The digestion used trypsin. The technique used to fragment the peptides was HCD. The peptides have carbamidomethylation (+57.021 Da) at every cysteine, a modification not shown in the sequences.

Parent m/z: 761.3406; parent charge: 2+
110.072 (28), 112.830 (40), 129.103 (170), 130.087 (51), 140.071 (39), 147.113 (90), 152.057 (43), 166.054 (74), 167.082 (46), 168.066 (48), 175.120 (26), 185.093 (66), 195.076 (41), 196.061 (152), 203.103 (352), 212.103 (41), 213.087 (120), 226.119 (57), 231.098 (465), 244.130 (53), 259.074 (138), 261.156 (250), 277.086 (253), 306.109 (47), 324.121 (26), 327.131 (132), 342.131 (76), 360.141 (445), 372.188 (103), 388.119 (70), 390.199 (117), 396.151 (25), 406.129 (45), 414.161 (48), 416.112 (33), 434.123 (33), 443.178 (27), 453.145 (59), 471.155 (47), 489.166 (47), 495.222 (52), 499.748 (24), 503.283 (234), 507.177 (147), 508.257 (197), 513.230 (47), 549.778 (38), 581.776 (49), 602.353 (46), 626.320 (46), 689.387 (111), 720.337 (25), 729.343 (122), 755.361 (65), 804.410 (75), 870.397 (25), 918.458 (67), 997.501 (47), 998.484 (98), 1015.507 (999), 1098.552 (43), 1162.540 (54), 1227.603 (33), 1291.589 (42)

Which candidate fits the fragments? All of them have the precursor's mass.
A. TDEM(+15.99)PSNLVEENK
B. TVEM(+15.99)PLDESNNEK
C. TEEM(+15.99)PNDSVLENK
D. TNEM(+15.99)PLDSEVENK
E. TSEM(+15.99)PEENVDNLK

C, sequence TEEM(+15.99)PNDSVLENK.

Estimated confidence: near certain, 99%
Fragment ions:
y1-H2O: 129.103
y1-NH3: 130.087
y1: 147.113
a2: 203.103
PN internal: 212.103
b2-H2O: 213.087
b2: 231.098
y2-NH3: 244.130
EM(+15.99)-H2O internal: 259.074
y2: 261.156
EM(+15.99) internal: 277.086
PND internal: 327.131
b3-H2O: 342.131
b3: 360.141
y3-H2O: 372.188
EEM(+15.99)-H2O internal: 388.119
y3: 390.199
EEM(+15.99) internal: 406.129
PNDS internal: 414.161
b4-CH4SO: 443.178
b4-H2O: 489.166
y9-NH3 2+: 499.748
y4: 503.283
b4: 507.177
y9 2+: 508.257
PNDSV internal: 513.230
y10-CH4SO 2+: 549.778
y10 2+: 581.776
y5: 602.353
PNDSVL internal: 626.320
y6: 689.387
precursor-CH4SO 2+: 729.343
y7: 804.410
y8: 918.458
y9-H2O: 997.501
y9-NH3: 998.484
y9: 1015.507
y10-CH4SO: 1098.552
y10: 1162.540
y11: 1291.589